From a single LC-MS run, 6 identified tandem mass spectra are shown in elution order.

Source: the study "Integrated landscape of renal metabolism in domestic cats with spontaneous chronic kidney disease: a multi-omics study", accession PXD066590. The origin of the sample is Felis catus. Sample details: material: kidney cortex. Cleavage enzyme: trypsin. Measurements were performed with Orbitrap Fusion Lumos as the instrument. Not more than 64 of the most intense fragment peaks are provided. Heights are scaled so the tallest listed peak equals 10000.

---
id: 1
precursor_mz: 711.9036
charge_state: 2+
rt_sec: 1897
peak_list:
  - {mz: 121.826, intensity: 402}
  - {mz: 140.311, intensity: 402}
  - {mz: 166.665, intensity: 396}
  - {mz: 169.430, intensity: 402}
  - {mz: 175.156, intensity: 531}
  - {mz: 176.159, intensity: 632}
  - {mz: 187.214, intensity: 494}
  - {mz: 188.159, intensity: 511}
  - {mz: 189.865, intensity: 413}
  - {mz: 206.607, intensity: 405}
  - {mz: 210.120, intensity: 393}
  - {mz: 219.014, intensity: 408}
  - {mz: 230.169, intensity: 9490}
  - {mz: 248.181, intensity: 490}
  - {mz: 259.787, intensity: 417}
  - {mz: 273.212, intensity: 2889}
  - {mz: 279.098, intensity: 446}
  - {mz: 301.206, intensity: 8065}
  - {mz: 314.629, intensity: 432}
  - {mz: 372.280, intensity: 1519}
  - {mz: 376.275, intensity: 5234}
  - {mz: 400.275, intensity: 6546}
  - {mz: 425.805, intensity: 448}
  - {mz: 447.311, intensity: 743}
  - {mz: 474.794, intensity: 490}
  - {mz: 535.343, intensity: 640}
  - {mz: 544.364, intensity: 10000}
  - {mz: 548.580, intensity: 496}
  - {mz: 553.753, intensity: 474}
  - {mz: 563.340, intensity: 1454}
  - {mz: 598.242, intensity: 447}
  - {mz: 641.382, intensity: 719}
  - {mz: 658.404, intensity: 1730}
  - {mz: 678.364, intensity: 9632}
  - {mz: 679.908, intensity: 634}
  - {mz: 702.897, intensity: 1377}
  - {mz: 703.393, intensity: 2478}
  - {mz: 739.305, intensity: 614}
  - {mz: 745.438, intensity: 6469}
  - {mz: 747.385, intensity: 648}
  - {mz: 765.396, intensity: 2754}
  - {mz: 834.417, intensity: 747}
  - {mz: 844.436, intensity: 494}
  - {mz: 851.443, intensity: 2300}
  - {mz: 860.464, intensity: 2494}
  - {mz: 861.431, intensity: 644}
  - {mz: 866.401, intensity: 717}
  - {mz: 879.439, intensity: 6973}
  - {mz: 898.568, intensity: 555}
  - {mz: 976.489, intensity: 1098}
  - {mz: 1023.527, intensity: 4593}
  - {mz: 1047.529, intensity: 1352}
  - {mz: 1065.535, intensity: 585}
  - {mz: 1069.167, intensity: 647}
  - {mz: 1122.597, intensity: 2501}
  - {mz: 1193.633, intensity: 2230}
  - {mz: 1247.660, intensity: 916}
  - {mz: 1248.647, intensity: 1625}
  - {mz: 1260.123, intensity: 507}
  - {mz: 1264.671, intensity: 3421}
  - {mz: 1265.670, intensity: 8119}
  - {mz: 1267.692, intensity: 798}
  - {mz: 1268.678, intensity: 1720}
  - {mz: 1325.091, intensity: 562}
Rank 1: [+229.1629]-AVYDSNPAK[+229.1629], high
Theoretical neutral mass: 1421.7920 Da
Peak annotations: whole tag (230.169), a1 (273.212), internal YD (279.098), b1 (301.206), a2 (372.280), y1 (376.275), b2 (400.275), y2 (447.311), a3 (535.343), y3 (544.364), b3 (563.340), y4-NH3 (641.382), y4 (658.404), b4 (678.364), parent-H2O²⁺ (702.897), parent-NH3²⁺ (703.393), y5 (745.438), b5-H2O (747.385), b5 (765.396), a6 (851.443), y6 (860.464), b6-H2O (861.431), b6 (879.439), b7 (976.489), y7 (1023.527), b8 (1047.529), y8 (1122.597)

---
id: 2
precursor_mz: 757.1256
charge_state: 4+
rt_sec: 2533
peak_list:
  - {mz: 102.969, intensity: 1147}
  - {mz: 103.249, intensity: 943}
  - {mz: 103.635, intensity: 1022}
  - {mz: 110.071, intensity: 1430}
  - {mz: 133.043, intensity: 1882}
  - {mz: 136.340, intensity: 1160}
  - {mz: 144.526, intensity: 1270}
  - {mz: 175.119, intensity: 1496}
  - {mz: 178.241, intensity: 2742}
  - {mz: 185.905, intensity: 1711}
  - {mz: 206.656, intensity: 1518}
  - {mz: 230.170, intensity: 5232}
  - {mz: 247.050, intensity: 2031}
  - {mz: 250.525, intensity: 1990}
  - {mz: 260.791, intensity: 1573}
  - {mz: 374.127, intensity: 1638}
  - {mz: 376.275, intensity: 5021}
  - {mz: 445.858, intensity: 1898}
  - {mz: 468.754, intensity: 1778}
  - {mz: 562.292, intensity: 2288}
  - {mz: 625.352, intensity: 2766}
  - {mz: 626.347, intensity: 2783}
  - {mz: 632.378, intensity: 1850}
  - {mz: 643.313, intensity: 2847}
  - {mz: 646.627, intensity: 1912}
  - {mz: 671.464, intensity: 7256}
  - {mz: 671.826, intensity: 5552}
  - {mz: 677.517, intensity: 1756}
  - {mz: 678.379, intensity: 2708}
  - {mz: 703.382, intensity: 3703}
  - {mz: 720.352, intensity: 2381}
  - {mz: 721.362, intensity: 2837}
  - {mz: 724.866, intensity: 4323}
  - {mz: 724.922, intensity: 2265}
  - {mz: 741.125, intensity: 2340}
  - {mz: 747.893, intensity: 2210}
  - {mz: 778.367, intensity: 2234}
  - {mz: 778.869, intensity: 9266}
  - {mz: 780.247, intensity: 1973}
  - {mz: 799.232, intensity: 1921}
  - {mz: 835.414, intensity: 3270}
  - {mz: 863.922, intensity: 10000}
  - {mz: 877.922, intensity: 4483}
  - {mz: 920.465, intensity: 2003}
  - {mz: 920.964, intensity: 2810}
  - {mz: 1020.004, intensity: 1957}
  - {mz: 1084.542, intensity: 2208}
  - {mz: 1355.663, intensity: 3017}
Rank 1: [+229.1629]-ADSRPGGLPSGGC[+57.0215]DLGIAQEHM[+15.9949]QAVTR, fairly high
Theoretical neutral mass: 3024.4708 Da
Peak annotations: immonium H (110.071), immonium C(cam) (133.043), y1 (175.119), whole tag (230.170), y6 (721.362), parent-CH4SO⁴⁺ (741.125), b14²⁺ (778.869), b15²⁺ (835.414), b16²⁺ (863.922), b17²⁺ (920.465), b17²⁺ iso1 (920.964), b19²⁺ (1020.004), b20²⁺ (1084.542)

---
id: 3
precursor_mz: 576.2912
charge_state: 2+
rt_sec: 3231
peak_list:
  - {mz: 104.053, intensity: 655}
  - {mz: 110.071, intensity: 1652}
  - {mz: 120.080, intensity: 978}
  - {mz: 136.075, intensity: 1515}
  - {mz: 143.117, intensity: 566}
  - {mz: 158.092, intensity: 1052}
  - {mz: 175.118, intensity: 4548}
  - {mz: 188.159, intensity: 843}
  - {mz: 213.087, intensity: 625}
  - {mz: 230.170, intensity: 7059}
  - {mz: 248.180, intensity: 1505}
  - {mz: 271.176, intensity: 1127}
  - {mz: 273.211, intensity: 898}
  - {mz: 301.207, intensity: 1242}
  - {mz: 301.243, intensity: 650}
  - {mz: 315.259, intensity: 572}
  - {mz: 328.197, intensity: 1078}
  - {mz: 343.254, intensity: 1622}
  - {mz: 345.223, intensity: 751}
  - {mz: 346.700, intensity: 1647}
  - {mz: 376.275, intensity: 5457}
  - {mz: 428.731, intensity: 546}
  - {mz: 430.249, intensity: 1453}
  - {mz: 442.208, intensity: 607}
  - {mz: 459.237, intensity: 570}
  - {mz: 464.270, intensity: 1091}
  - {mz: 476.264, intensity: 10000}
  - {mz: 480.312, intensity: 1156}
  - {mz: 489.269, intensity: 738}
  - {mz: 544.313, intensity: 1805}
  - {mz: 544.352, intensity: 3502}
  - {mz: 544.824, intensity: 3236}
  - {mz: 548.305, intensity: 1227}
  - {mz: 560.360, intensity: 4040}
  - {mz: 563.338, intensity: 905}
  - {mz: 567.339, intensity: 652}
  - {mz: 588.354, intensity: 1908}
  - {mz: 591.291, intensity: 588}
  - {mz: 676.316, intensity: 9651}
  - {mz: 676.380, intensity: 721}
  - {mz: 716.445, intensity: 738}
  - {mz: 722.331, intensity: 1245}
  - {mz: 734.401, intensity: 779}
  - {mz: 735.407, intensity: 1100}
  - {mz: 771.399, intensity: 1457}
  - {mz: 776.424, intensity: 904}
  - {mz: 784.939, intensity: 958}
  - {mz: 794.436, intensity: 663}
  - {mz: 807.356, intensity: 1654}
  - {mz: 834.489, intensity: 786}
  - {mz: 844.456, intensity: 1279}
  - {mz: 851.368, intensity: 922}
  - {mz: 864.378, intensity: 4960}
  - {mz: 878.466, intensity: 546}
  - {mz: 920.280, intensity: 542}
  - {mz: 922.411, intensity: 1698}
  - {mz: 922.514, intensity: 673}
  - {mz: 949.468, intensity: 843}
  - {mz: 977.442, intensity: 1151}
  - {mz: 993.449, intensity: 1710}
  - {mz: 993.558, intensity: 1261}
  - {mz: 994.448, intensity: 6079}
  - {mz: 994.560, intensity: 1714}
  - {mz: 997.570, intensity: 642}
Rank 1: [+229.1629]-AEMDMGLR, high
Theoretical neutral mass: 1150.5678 Da
Peak annotations: immonium M (104.053), y1-NH3 (158.092), y1 (175.118), whole tag (230.170), y2-NH3 (271.176), a1 (273.211), b1 (301.207), y3-NH3 (328.197), y3 (345.223), b2 (430.249), y4-NH3 (459.237), y4 (476.264), y5 (591.291), b4 (676.316), y6 (722.331), b5 (807.356), y7 (851.368), b6 (864.378)

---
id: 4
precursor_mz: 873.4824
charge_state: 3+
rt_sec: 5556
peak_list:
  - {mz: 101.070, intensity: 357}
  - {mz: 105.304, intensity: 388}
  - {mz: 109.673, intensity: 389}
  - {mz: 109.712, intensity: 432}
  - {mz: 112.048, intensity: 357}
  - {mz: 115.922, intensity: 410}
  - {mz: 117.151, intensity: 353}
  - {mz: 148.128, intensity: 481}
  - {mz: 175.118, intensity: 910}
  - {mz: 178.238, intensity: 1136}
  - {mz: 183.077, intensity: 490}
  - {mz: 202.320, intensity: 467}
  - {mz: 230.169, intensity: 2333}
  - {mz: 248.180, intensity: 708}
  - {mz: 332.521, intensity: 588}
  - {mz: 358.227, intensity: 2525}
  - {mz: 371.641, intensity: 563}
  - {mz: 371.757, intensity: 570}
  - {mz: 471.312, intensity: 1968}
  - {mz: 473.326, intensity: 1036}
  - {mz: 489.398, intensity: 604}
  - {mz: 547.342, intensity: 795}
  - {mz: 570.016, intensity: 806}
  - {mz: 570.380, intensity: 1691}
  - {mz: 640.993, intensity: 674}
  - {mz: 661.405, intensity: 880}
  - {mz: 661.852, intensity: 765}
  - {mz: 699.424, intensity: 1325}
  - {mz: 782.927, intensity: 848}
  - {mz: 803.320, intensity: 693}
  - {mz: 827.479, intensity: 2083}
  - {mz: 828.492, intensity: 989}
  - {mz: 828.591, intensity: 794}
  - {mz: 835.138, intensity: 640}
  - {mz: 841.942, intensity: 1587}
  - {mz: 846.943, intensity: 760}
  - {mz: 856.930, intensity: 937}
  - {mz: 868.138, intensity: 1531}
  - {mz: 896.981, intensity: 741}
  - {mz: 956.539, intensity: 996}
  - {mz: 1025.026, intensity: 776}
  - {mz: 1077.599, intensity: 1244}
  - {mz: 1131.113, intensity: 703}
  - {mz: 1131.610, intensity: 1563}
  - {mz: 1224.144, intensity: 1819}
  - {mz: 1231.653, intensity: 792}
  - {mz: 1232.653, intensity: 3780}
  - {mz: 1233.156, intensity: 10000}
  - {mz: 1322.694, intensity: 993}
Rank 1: [+229.1629]-QLVEQVEQIQK[+229.1629]EQNYQR, high
Theoretical neutral mass: 2617.4230 Da
Peak annotations: immonium Q (101.070), y1 (175.118), whole tag (230.169), b1 (358.227), b2 (471.312), b3 (570.380), y8²⁺ (661.852), b4 (699.424), b5 (827.479), y11²⁺ (846.943), y14²⁺ (1025.026), y16²⁺ (1131.113), y16²⁺ iso1 (1131.610), y8 (1322.694)

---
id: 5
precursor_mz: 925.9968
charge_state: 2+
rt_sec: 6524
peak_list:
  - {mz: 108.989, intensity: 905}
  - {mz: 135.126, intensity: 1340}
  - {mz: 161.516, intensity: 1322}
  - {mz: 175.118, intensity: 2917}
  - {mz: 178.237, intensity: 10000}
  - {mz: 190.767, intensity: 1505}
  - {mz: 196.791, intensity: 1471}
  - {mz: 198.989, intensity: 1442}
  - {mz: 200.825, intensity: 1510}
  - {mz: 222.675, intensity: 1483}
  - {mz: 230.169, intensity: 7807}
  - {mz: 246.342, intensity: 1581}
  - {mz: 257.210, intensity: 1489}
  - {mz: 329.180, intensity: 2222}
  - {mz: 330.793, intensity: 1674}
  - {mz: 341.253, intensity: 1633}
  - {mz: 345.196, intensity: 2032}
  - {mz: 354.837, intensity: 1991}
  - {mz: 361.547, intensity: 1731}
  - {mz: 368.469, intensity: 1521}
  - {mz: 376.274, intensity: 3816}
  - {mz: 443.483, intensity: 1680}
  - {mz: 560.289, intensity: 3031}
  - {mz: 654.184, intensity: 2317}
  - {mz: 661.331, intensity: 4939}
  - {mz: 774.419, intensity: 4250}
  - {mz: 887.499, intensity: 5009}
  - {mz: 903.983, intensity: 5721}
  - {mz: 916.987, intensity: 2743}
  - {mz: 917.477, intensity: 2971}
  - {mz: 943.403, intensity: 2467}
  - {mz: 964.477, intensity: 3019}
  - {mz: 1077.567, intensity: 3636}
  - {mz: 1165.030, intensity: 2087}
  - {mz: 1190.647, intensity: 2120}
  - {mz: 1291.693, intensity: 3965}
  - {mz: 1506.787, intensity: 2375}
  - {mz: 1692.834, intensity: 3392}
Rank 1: [+229.1629]-DNTTLLTQVQTTMR, fairly high
Theoretical neutral mass: 1849.9771 Da
Peak annotations: y1 (175.118), whole tag (230.169), internal TQV (329.180), b1 (345.196), b3 (560.289), b4 (661.331), b5 (774.419), b6 (887.499), parent-H2O²⁺ (916.987), parent-NH3²⁺ (917.477), y8 (964.477), y9 (1077.567), y10 (1190.647), y11 (1291.693), y13 (1506.787)

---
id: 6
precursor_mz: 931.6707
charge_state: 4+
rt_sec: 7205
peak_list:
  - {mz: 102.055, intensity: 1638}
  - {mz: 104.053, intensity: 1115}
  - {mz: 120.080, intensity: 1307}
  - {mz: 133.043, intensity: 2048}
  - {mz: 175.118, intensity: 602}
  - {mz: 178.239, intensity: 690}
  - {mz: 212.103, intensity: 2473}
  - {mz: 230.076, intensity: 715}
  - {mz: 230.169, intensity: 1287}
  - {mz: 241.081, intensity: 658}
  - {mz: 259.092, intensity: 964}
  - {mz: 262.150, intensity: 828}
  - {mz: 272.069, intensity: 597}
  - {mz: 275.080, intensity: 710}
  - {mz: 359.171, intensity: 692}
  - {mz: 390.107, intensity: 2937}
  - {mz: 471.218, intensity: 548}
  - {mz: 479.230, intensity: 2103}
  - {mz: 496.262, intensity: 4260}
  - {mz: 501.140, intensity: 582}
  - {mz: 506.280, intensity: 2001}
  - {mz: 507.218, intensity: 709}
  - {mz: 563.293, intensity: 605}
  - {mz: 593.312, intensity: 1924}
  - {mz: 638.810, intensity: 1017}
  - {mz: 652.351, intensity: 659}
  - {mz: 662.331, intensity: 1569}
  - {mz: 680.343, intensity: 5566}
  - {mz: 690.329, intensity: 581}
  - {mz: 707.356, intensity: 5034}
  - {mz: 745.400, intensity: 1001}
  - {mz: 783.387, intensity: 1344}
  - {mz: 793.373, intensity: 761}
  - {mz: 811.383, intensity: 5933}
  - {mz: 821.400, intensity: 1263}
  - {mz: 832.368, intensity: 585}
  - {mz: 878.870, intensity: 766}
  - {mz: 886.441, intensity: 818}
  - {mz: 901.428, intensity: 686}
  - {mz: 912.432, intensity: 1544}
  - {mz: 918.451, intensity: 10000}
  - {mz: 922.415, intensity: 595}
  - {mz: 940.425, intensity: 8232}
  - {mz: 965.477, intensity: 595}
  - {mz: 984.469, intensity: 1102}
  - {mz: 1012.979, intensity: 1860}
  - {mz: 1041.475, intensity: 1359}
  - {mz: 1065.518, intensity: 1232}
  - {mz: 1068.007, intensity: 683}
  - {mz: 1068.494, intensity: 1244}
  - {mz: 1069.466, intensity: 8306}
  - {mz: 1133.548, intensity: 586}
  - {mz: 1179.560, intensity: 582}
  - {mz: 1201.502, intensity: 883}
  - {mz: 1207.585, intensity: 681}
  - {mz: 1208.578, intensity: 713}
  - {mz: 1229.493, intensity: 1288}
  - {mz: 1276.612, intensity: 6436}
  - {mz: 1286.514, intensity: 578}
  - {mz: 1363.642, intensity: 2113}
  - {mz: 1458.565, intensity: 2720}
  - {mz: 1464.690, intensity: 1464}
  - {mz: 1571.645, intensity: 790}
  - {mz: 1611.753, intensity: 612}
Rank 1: [+229.1629]-FESSMEEC[+57.0215]GGDLQGPTGTFTSPNFPNPNPHSR, high
Theoretical neutral mass: 3722.6569 Da
Peak annotations: immonium E (102.055), immonium M (104.053), immonium F (120.080), immonium C(cam) (133.043), y1 (175.118), internal PN (212.103), internal GGD (230.076), whole tag (230.169), internal EE-H2O (241.081), internal EE (259.092), y2 (262.150), internal C[+57.0215]GG (275.080), internal PNF (359.171), internal C[+57.0215]GGD (390.107), y4-NH3 (479.230), y4 (496.262), b2 (506.280), b3 (593.312), y11²⁺ (638.810), a4 (652.351), b4-H2O (662.331), b4 (680.343), y6-NH3 (690.329), y6 (707.356), a5 (783.387), b5-H2O (793.373), b5 (811.383), y7 (821.400), y8-NH3 (901.428), a6 (912.432), y8 (918.451), b6-H2O (922.415), b6 (940.425), y18²⁺ (984.469), y19²⁺ (1012.979), a7 (1041.475), y9 (1065.518), y20-H2O²⁺ (1068.007), y20-NH3²⁺ (1068.494), b7 (1069.466), y21²⁺ (1133.548), y10 (1179.560), a8 (1201.502), b8 (1229.493), y11 (1276.612), b9 (1286.514), y12 (1363.642), b11 (1458.565), y13 (1464.690), b12 (1571.645), y14 (1611.753)